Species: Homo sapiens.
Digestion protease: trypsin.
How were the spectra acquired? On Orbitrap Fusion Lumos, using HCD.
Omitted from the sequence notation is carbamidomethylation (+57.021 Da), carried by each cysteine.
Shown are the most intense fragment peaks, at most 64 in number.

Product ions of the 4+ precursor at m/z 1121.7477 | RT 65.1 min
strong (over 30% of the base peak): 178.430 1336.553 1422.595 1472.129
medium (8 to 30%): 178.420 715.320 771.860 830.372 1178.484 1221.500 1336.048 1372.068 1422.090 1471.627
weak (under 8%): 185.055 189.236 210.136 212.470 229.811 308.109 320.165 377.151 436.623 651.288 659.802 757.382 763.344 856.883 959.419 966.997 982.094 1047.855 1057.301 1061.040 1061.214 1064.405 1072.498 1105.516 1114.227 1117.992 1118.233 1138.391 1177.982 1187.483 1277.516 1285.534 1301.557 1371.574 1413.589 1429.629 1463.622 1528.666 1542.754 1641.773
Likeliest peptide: KCDPTEVELDNQIVTATQSNICDEDSATETCYTYDRNK, probability 90%
Chemical formula: C182H287N51O75S3
Mass error: +5.4 ppm
Share of listed intensity explained: 57%
Bonds covered: 13 of 37
Organism: Homo sapiens
Observed mass: 4482.962 Da
Stretches of unproven order: K1-V7, D10-N11, N20-I21, C22-K38
Fragment annotation: 651.288 [b(11)++], 715.320 [b(12)++], 763.344 [b(13)-NH3++], 771.860 [b(13)++], 830.372 [b(7)], 959.419 [b(8)], 1064.405 [y(17)++], 1072.498 [b(9)], 1177.982 [y(19)++], 1178.484 [y(19)++ isotope], 1221.500 [y(20)++], 1285.534 [y(21)++], 1301.557 [b(11)], 1336.048 [y(22)++], 1336.553 [y(22)++ isotope], 1371.574 [y(23)++], 1372.068 [y(23)++ isotope], 1413.589 [y(24)-NH3++], 1422.090 [y(24)++], 1422.595 [y(24)++ isotope], 1429.629 [b(12)], 1471.627 [y(25)++], 1472.129 [y(25)++ isotope], 1641.773 [b(14)]